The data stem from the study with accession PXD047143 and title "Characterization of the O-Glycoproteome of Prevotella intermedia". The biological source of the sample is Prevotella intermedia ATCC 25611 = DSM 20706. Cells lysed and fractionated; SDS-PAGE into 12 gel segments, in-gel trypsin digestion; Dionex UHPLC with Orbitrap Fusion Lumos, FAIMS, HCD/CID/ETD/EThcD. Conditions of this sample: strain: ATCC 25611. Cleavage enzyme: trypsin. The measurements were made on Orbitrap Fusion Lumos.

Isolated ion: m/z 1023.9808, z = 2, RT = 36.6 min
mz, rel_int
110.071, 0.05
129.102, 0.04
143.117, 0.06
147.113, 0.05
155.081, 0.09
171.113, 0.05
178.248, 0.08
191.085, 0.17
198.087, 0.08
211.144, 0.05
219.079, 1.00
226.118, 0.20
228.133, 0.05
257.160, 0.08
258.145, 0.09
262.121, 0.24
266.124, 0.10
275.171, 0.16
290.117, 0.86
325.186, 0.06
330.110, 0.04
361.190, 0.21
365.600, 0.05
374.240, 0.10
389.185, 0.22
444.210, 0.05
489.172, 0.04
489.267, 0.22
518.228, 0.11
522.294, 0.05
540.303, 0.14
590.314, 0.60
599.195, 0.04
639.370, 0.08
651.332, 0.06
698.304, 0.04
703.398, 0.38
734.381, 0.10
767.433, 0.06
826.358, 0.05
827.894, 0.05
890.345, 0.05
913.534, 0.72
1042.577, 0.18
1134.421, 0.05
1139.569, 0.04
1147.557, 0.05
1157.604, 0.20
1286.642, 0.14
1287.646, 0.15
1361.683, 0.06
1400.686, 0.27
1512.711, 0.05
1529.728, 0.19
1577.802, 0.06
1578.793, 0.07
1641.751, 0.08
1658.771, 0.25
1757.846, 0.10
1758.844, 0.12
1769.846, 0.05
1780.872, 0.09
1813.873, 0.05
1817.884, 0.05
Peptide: M[+15.9949]AAVEENEDEPIITDVQK
Chance of being right: 99%
Mods: oxidation on M1
Formula: C85H139N21O35S
Calculated monoisotopic mass: 2045.9463 Da
Intensity explained: 85%
Matched peaks:
b2: 219.079
b3: 290.117
y8: 913.534
y5: 590.314
y6: 703.398
y12: 1400.686
y14: 1658.771
a3: 262.121
b4: 389.185
y4: 489.267
a4: 361.190
b3-CH4SO: 226.118
y10: 1157.604
y13: 1529.728
y9: 1042.577
a2: 191.085
y2: 275.171
y11 13C: 1287.646
int. PIITD: 540.303
y11: 1286.642
y15 13C: 1758.844
b5: 518.228
y3: 374.240
y15: 1757.846
b2-CH4SO: 155.081
y2-NH3: 258.145
int. PIITDV: 639.370
y14-NH3: 1641.751
y2-H2O: 257.160
b4-CH4SO: 325.186
int. AV-CO: 143.117
y13-NH3: 1512.711
int. AV: 171.113
b8-CH4SO: 826.358
y1: 147.113
int. VQ: 228.133
int. TDVQ: 444.210
b10: 1134.421
int. PI: 211.144
y1-H2O: 129.102